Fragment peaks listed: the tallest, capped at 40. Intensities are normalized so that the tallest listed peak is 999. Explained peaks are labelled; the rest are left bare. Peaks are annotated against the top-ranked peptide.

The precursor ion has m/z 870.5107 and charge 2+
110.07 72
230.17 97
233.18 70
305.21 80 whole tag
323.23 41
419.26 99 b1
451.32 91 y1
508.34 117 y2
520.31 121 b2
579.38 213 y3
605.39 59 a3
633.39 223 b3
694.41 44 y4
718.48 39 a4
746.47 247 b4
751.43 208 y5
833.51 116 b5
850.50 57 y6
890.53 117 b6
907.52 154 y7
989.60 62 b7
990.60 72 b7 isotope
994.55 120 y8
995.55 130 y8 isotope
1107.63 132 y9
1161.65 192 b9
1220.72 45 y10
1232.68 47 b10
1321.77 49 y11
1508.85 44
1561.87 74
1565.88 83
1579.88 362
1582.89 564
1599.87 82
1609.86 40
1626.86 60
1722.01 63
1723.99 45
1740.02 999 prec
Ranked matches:
* [TMTpro]-NTLLSGVGDAGK[TMTpro] | confident
Chemical formula: C63[13C]14H132N16[15N]4O24
Theoretical neutral mass: 1739.0074 Da
Precursor mass error: -0.3 ppm
Share of listed intensity explained: 69%
Cleavages seen: 11 of 11
Protein match: MAP7 domain-containing protein 2 (Map7d2, D4A4L4)
Residues: 258-269
Precursor neutral mass: 1739.007 Da
Order not shown by the fragments: none

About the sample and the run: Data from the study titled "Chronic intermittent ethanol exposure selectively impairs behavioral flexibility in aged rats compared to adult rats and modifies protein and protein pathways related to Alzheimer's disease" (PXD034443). Sample organism: Rattus norvegicus. Experimental condition: material: hippocampus; time: aged (70 weeks old at start); tmt mix: ethanol gavage and water gavage rats; fraction: 9. Enzymatic digestion was performed using trypsin. Instrument: Q Exactive HF.